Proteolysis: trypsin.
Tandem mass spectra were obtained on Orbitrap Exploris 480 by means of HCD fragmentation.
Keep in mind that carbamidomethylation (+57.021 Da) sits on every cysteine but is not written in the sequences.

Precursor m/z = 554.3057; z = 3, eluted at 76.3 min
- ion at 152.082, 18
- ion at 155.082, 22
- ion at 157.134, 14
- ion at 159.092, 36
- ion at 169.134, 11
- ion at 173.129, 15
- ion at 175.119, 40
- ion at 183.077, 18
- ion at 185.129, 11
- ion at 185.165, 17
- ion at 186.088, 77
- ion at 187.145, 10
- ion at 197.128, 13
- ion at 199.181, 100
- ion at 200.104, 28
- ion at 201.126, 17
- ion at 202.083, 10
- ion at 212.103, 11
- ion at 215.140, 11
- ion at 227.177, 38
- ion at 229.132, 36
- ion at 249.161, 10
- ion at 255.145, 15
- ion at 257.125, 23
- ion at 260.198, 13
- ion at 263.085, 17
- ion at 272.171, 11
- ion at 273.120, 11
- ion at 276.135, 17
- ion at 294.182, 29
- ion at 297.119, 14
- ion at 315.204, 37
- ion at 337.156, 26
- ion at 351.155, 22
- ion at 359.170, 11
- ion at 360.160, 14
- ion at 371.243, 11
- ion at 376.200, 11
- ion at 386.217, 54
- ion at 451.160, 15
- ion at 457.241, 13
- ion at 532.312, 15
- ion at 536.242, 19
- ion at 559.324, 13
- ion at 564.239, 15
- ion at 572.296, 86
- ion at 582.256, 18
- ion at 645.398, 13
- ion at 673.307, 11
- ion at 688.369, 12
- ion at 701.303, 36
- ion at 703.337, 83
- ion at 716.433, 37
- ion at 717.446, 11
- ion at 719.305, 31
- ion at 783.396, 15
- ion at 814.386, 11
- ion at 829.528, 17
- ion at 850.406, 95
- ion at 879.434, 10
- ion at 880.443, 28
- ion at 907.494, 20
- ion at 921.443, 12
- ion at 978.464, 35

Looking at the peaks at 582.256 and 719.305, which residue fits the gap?
The observed gap, 137.049, agrees with the residue mass of histidine (H), 137.059.

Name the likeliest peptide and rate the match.
1) ESDHIHIIALSNALK - 0.99

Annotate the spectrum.
y2 = 260.20; b6-H2O²⁺ = 351.16; b6²⁺ = 360.16; b4-H2O = 451.16; y5 = 532.31; b5-H2O = 564.24; b5 = 582.26; y6 = 645.40; b6-H2O = 701.30; y7 = 716.43; b6 = 719.31; b7-H2O = 814.39; y8 = 829.53

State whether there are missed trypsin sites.
No, none.

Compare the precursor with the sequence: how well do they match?
Using the theoretical m/z of 554.3054, one obtains an error of +0.5 ppm.

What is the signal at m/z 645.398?
At m/z 645.398: y6, corresponding to the last 6 residues (LSNALK), charge 1+.

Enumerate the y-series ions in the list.
y2, y5, y6, y7 and y8.